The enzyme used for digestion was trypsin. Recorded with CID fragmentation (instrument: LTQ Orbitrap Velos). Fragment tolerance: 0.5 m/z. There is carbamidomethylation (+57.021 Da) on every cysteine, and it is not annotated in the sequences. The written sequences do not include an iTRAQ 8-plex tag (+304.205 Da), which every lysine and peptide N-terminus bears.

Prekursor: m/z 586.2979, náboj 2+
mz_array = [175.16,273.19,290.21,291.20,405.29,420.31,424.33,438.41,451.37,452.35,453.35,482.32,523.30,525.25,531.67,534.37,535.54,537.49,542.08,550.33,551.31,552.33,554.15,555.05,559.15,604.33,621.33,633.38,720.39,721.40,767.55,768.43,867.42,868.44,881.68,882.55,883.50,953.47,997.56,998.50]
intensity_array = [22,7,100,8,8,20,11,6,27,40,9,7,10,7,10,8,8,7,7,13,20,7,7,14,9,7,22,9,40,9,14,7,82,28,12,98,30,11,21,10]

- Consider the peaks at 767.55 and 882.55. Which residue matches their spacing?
  Between the peaks lies a gap of 115.00, matching aspartate (D), for which the residue mass is 115.03.

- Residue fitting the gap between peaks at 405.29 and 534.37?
  Subtraction gives 129.08, which matches the residue mass of glutamate (E) (129.04).

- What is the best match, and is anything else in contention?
  FVSEDDR
Confidence in the match: high, 99%
Runners-up: none

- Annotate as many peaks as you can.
  y1 175.16, y2-NH3 273.19, y2 290.21, y3 405.29, a1 424.33, b1 452.35, b1 13C 453.35, a2 523.30, y4 534.37, b2 551.31, b2 13C 552.33, y5-NH3 604.33, y5 621.33, y6 720.39, y6 13C 721.40, b4 767.55, b4 13C 768.43, b5 882.55, b5 13C 883.50, b6 997.56, b6 13C 998.50

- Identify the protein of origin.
  Heat shock 70 kDa protein 4 (Hspa4, O88600, Rattus norvegicus), residues 639 to 645.